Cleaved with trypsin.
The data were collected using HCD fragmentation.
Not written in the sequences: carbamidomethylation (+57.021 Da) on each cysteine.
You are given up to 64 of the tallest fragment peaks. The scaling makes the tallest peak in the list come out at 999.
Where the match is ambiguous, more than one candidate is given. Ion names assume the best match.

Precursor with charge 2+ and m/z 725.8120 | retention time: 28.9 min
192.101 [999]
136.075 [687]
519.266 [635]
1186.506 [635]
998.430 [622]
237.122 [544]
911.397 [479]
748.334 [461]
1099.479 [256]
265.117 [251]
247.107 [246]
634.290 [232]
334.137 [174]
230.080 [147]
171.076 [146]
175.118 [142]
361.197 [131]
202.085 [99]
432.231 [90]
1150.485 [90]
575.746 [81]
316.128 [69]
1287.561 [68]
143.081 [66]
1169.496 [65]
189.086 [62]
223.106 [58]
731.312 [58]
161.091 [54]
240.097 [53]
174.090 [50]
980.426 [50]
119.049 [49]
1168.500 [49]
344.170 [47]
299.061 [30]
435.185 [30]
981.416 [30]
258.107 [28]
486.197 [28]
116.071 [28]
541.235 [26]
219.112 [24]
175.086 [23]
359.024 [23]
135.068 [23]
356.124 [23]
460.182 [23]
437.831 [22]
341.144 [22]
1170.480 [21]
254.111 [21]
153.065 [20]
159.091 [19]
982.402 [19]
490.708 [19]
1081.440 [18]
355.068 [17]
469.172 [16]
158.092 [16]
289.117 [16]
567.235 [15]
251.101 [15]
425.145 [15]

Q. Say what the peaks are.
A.
175.118  y1 +R
361.197  y2 +W
432.231  y3 +A
519.266  y4 +S
634.290  y5 +D
748.334  y6 +N
911.397  y7 +Y
998.430  y8 +S
1099.479  y9 +T
1186.506  y10 +S
1287.561  y11 +T
265.117  b2 +YT
158.092  y1-NH3
344.170  y2-NH3
731.312  y6-NH3
980.426  y8-H2O
490.708  y8-H2O^2+
541.235  y9-H2O^2+
1168.500  y10-H2O
247.107  b2-H2O
334.137  b3-H2O
435.185  b4-H2O
237.122  a2
161.091  int(TS-CO)
171.076  int(TS-H2O)
189.086  int(TS)
223.106  int(SY-CO)
251.101  int(SY)
460.182  int(DSAW)
136.075  imm(Y)
159.091  imm(W)
1169.496  y10-H2O isotope

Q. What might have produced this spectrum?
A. YTSTSYNDSAWR (99%)